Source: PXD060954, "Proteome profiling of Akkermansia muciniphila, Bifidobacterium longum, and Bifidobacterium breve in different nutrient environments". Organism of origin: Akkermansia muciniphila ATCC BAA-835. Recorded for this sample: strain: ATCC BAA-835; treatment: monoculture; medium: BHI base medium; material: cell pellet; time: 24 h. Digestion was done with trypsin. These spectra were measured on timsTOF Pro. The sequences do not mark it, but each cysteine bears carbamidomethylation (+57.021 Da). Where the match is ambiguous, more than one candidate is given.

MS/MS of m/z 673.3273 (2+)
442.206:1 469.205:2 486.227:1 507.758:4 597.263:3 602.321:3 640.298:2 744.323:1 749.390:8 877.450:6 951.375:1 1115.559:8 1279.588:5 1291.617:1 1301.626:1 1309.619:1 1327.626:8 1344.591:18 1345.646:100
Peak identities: b4 (469.205), y8^2+ (507.758), b5 (597.263), y5 (602.321), b6 (744.323), y6 (749.390), y7 (877.450), y9 (1115.559), precursor (1345.646)
ID: TETHQFQAEVR [99%]
Modified residues: none; Molecular formula: C57H88N18O20; Termini: one end was not made by the enzyme; Order taken from the database: T1-E2, Q7-R11